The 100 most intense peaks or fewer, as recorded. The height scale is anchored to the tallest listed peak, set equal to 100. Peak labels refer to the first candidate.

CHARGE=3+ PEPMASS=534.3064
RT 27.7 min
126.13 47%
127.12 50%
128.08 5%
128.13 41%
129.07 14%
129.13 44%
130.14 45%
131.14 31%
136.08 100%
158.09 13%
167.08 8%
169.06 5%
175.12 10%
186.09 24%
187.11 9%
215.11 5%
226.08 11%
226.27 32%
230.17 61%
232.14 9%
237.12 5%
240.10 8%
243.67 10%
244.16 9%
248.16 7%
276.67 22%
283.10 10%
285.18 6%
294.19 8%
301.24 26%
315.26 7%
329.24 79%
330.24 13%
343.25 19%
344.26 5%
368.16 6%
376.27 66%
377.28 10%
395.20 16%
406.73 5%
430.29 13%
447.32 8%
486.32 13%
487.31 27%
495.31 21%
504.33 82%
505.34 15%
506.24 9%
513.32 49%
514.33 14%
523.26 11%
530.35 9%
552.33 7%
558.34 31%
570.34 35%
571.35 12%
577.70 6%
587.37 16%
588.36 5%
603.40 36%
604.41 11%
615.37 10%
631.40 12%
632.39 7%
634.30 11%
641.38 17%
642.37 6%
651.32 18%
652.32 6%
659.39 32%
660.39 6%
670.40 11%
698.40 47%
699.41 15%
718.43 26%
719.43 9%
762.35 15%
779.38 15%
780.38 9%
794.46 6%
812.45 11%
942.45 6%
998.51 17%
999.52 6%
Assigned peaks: y1 at 376.27; y2 at 504.33; y3 at 603.40; y4 at 718.43; b1 at 329.24; b3 at 513.32; b4 at 570.34; b5 at 698.40; b6 at 812.45; b8 at 998.51; y2-18 at 486.32; y2-17 at 487.31; y2-17^2+ at 244.16; b3-18 at 495.31; b4-18 at 552.33; a1 at 301.24; a5 at 670.40; GQ-28 internal at 158.09; GQ internal at 186.09; tag ion at 230.17; tag reporter at 126.13; tag reporter at 127.12; tag reporter at 128.13; tag reporter at 129.13; tag reporter at 130.14; tag reporter at 131.14; b1 isotope at 330.24; y1 isotope at 377.28; y2 isotope at 505.34; b3 isotope at 514.33; b4 isotope at 571.35; y3 isotope at 604.41; b5 isotope at 699.41; y4 isotope at 719.43; b8 isotope at 999.52
Best hit: [TMT6plex]-VPSGQNADVQK[TMT6plex] [very high]
Monoisotopic mass: 1599.8986 Da | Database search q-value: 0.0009 | Protein: N-alpha-acetyltransferase 50 (NAA50, Q9GZZ1) | Position in protein: 156-166 | Order not fixed by the main ion series: P2-S3

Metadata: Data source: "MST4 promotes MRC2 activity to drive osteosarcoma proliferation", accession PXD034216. Sample origin: Homo sapiens. Conditions of this sample: strain: SaOS-2; material: osteosarcoma cells; tmt mix: MST4 overexpression and empty vector control, three replicates each. The peptides result from digestion with trypsin. Measured on Orbitrap Fusion (HCD).